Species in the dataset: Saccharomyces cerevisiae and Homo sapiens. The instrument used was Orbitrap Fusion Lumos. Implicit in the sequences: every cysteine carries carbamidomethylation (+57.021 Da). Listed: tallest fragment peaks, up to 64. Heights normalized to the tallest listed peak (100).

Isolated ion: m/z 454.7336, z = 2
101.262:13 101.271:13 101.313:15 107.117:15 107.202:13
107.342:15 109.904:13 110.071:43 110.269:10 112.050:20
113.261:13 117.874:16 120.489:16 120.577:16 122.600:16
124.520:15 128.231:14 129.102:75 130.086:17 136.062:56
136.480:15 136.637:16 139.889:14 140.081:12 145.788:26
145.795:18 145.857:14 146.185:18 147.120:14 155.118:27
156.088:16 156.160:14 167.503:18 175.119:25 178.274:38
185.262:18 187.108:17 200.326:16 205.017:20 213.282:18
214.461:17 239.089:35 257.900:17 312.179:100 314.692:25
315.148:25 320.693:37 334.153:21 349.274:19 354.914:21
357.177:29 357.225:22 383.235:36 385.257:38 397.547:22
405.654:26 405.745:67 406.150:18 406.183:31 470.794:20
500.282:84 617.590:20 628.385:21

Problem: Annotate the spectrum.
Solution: 175.119 y1, 314.692 y5^2, 385.257 y3, 405.745 precursor-H3PO4^2, 500.282 y4

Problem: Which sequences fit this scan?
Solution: S(+79.97)IKDLPR
Probability correct: 99%